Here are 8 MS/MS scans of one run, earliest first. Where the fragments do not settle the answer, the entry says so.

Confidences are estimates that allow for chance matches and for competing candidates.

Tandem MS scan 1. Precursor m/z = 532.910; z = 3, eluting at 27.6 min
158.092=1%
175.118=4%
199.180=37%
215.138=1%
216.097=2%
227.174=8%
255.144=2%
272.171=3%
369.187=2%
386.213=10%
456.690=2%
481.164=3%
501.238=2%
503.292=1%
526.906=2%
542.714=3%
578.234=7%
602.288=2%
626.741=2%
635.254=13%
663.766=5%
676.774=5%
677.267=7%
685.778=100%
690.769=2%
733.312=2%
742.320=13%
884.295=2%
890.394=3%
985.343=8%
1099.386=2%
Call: LITNAGDSSNTDNPR plus a sodium ion in place of a proton (+21.982 Da), site not determined (90%)
From protein: Putative 2-alkenal reductase (NVIE_011300, A0A060HP70)
Assignments: 175.118 (y1) | 272.171 (y2) | 386.213 (y3) | 501.238 (y4) | 602.288 (y5) | 890.394 (y8) | 542.714 (y10^2) | 578.234 (y11^2) | 635.254 (y12^2) | 685.778 (y13^2) | 742.320 (y14^2) | 227.174 (b2) | 158.092 (y1-NH3) | 255.144 (y2-NH3) | 369.187 (y3-NH3) | 626.741 (y12-NH3^2) | 676.774 (y13-H2O^2) | 677.267 (y13-NH3^2) | 733.312 (y14-H2O^2) | 199.180 (a2) | 526.906 (prec-H2O^3) | 215.138 (int IT) | 216.097 (int TN)

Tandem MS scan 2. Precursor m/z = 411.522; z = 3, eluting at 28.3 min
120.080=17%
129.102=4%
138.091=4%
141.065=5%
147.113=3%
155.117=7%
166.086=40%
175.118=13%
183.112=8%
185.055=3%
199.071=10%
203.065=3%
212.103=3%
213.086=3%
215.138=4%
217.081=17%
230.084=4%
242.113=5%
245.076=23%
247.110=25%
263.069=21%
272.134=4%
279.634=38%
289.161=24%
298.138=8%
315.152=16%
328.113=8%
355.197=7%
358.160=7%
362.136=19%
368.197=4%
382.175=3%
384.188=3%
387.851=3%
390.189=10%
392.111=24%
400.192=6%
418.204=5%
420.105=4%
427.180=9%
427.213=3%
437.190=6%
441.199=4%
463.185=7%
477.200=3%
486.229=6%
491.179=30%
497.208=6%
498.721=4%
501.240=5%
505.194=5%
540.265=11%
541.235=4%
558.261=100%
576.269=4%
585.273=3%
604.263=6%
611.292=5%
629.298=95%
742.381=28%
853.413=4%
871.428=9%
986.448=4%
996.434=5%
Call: unidentified

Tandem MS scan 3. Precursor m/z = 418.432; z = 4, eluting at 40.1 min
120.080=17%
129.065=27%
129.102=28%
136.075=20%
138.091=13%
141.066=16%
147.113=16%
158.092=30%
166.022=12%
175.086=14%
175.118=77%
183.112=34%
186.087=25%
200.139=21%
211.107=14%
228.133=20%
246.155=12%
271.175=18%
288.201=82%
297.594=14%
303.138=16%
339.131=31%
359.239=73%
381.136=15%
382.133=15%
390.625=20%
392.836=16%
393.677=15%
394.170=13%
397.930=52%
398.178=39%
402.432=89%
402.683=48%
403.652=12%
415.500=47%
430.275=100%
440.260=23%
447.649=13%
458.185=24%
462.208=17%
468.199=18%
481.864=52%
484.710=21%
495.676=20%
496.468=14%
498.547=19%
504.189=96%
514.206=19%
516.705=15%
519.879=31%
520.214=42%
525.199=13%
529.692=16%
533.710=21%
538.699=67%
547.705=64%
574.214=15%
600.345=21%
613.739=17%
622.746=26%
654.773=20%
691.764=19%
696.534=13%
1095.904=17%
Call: LNAGAPDGSADSM[Oxidation]AALR with a calcium ion in place of two protons (+37.947 Da) (unlocalised) (90%)
From protein: Uncharacterized protein (NVIE_014250, A0A060HK41)
Assignments: 175.118 (y1) | 288.201 (y2) | 359.239 (y3) | 430.275 (y4) | 516.705 (y10^2) | 574.214 (y11^2) | 622.746 (y12^2) | 228.133 (b2) | 158.092 (y1-NH3) | 600.345 (y6-CH4SO) | 613.739 (y12-H2O^2) | 211.107 (b2-NH3) | 200.139 (a2) | 271.175 (a3) | 402.432 (prec-CH4SO^4) | 402.683 (prec-CH4SO^4 M+1)

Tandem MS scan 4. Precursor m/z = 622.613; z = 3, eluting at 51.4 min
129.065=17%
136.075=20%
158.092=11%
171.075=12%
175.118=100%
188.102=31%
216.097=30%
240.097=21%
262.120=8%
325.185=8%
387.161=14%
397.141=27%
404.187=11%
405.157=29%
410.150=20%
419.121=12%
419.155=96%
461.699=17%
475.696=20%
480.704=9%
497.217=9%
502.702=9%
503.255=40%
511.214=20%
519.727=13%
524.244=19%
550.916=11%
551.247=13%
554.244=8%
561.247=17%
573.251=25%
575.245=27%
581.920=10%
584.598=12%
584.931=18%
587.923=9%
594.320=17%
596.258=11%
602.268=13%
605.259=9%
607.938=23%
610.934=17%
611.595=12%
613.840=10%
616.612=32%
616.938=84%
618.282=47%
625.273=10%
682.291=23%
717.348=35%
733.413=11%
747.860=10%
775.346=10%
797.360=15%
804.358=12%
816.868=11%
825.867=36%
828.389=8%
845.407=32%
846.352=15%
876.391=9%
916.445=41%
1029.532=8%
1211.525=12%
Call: NTGPQATEIAQVDVNDR, carrying a calcium ion in place of two protons (+37.947 Da) at an undetermined site (90%)
From protein: Putative Zinc/iron permease (NVIE_000590, A0A060HM32)
Assignments: 175.118 (y1) | 404.187 (y3) | 503.255 (y4) | 618.282 (y5) | 717.348 (y6) | 845.407 (y7) | 916.445 (y8) | 1029.532 (y9) | 797.360 (y14^2) | 825.867 (y15^2) | 550.916 (y15^3) | 876.391 (y16^2) | 584.598 (y16^3) | 216.097 (b2) | 158.092 (y1-NH3) | 387.161 (y3-NH3) | 828.389 (y7-NH3) | 816.868 (y15-H2O^2) | 188.102 (a2) | 616.612 (prec-H2O^3) | 616.938 (prec-NH3^3) | 551.247 (y15^3 M+1) | 584.931 (y16^3 M+1)

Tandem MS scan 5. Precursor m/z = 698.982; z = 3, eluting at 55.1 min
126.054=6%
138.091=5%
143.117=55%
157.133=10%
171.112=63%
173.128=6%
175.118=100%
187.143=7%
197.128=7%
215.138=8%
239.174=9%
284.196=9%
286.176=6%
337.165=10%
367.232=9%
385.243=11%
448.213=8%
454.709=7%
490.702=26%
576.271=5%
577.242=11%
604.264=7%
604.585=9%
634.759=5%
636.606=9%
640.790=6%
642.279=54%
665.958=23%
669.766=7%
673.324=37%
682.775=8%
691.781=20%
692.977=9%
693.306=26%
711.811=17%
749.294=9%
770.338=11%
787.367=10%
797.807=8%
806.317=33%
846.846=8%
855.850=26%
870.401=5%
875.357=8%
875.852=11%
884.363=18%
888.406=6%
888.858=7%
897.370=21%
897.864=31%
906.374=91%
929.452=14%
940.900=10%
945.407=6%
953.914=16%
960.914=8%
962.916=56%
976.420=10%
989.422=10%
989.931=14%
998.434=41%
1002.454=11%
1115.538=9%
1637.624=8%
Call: VAITVNDNDLNTNPQGTDR, carrying a calcium ion in place of two protons (+37.947 Da) at an undetermined site (90%)
From protein: Uncharacterized protein (NVIE_016740, A0A060HS03)
Assignments: 175.118 (y1) | 448.213 (y4) | 576.271 (y5) | 673.324 (y6) | 337.165 (y6^2) | 787.367 (y7) | 888.406 (y8) | 1002.454 (y9) | 1115.538 (y10) | 634.759 (y11^2) | 691.781 (y12^2) | 749.294 (y13^2) | 806.317 (y14^2) | 855.850 (y15^2) | 906.374 (y16^2) | 604.585 (y16^3) | 962.916 (y17^2) | 642.279 (y17^3) | 998.434 (y18^2) | 665.958 (y18^3) | 171.112 (b2) | 284.196 (b3) | 385.243 (b4) | 770.338 (y7-NH3) | 870.401 (y8-H2O) | 682.775 (y12-H2O^2) | 797.807 (y14-NH3^2) | 846.846 (y15-H2O^2) | 897.370 (y16-H2O^2) | 897.864 (y16-NH3^2) | 953.914 (y17-H2O^2) | 989.422 (y18-H2O^2) | 367.232 (b4-H2O) | 143.117 (a2) | 692.977 (prec-H2O^3) | 693.306 (prec-NH3^3) | 187.143 (int IT-CO) | 197.128 (int IT-H2O) | 215.138 (int IT) | 286.176 (int AIT) | 989.931 (y18-H2O^2 M+1)

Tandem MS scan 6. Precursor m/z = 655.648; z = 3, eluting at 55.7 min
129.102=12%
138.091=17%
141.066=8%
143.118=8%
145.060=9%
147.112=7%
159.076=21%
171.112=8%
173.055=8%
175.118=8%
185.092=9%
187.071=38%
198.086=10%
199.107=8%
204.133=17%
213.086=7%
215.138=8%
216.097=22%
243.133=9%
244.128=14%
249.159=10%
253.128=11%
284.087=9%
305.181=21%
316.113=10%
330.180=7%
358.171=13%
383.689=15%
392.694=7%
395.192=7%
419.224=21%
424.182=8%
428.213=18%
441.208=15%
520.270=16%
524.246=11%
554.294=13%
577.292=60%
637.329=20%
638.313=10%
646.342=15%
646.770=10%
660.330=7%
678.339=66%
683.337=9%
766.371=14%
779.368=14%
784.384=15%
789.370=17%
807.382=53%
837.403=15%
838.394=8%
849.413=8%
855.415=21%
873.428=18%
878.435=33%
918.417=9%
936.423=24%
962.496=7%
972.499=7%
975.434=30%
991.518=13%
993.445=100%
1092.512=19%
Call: SGVNTLT[Formyl]TAVGEETGTNTGK (75%); alternatively SGVNTLTT[Formyl]AVGEETGTNTGK (15%)
The fragments leave the site open.
From protein: Uncharacterized protein (NVIE_016740, A0A060HS03)
Assignments for the first candidate: 147.112 (y1) | 204.133 (y2) | 305.181 (y3) | 419.224 (y4) | 520.270 (y5) | 577.292 (y6) | 678.339 (y7) | 807.382 (y8) | 936.423 (y9) | 993.445 (y10) | 1092.512 (y11) | 145.060 (b2) | 244.128 (b3) | 358.171 (b4) | 873.428 (b9) | 972.499 (b10) | 129.102 (y1-H2O) | 660.330 (y7-H2O) | 789.370 (y8-H2O) | 395.192 (y8-H2O^2) | 918.417 (y9-H2O) | 975.434 (y10-H2O) | 441.208 (b5-H2O) | 554.294 (b6-H2O) | 683.337 (b7-H2O) | 784.384 (b8-H2O) | 855.415 (b9-H2O) | 141.066 (int TG-H2O) | 143.118 (int AV-CO) | 159.076 (int TG) | 171.112 (int AV) | 187.071 (int GE) | 198.086 (int NT-H2O) | 215.138 (int TL) | 216.097 (int NT) | 243.133 (int LT[Formyl]) | 316.113 (int GEE)

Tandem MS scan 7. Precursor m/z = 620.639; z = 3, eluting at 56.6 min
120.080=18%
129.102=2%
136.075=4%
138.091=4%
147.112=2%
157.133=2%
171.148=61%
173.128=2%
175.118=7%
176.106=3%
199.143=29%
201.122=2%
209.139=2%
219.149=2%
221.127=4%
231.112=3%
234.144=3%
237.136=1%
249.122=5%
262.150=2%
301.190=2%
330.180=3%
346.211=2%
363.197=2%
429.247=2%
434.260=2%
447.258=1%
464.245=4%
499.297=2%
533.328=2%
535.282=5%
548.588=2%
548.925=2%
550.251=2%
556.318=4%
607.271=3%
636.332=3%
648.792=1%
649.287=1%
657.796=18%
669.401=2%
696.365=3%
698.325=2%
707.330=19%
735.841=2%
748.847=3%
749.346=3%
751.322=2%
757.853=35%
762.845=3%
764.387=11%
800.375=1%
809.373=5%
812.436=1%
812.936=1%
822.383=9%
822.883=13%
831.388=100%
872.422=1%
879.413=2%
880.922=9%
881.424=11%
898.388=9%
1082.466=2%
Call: VVFTVTNPTDQTATTSR + a sodium ion in place of a proton (+21.982 Da) (site open) (90%)
From protein: Late embryogenesis abundant protein LEA-2 subgroup domain-containing protein (NVIE_013120, A0A060HQV1)
Assignments: 175.118 (y1) | 262.150 (y2) | 363.197 (y3) | 464.245 (y4) | 535.282 (y5) | 636.332 (y6) | 764.387 (y7) | 550.251 (y10^2) | 607.271 (y11^2) | 657.796 (y12^2) | 707.330 (y13^2) | 757.853 (y14^2) | 831.388 (y15^2) | 880.922 (y16^2) | 199.143 (b2) | 346.211 (b3) | 447.258 (b4) | 1082.466 (y10-NH3) | 648.792 (y12-H2O^2) | 649.287 (y12-NH3^2) | 698.325 (y13-H2O^2) | 748.847 (y14-H2O^2) | 749.346 (y14-NH3^2) | 822.383 (y15-H2O^2) | 429.247 (b4-H2O) | 171.148 (a2) | 173.128 (int TV-CO) | 201.122 (int TV) | 221.127 (int FT-CO) | 231.112 (int FT-H2O) | 249.122 (int FT) | 120.080 (imm(F)) | 822.883 (y15-H2O^2 M+1) | 881.424 (y16^2 M+1)

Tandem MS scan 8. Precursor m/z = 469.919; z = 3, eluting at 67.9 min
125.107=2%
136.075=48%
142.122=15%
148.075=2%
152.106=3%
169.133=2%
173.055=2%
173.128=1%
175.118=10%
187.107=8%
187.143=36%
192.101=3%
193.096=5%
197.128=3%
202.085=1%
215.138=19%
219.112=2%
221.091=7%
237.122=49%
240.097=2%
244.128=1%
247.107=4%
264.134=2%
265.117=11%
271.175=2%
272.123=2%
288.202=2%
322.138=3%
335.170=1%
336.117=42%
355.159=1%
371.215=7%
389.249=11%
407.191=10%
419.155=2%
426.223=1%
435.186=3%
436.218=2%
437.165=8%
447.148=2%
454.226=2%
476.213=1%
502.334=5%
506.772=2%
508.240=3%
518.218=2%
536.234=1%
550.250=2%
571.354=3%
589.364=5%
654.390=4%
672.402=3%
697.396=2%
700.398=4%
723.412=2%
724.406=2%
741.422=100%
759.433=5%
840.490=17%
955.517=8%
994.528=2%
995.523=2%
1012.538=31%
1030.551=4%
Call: ITYGDVST[Dehydrated]SITLR (85%); alternatively none of these (15%)
Formula: C62H102N16O21 | From protein: Uncharacterized protein (NVIE_016740, A0A060HS03)
Assignments: 175.118 (y1) | 288.202 (y2) | 389.249 (y3) | 502.334 (y4) | 589.364 (y5) | 672.402 (y6) | 759.433 (y7) | 1030.551 (y10) | 215.138 (b2) | 550.250 (b5) | 271.175 (y2-NH3) | 571.354 (y5-H2O) | 654.390 (y6-H2O) | 741.422 (y7-H2O) | 371.215 (y7-H2O^2) | 840.490 (y8-H2O) | 955.517 (y9-H2O) | 1012.538 (y10-H2O) | 506.772 (y10-H2O^2) | 197.128 (b2-H2O) | 187.143 (a2) | 173.055 (int GD) | 187.107 (int VS) | 193.096 (int YG-CO) | 221.091 (int YG) | 237.122 (int TY-CO) | 247.107 (int TY-H2O) | 265.117 (int TY) | 272.123 (int GDV) | 322.138 (int TYG) | 336.117 (int YGD) | 435.186 (int YGDV) | 437.165 (int TYGD) | 136.075 (imm(Y))

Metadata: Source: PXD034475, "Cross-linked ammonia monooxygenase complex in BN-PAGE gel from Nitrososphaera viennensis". Organism: Nitrososphaera viennensis EN76. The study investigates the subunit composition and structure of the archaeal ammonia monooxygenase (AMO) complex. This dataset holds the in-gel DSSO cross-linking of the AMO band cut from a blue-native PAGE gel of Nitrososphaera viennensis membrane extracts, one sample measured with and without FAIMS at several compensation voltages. Recorded for this sample: strain: EN76; material: membrane protein complex (ammonia monooxygenase band); treatment: DSSO cross-linking; medium: freshwater medium with ammonium chloride and pyruvate, continuous culture; extract: DDM membrane extract, BN-PAGE band 7. Protein digestion was performed with trypsin. Fragmentation was carried out by HCD, with Q Exactive HF as the instrument.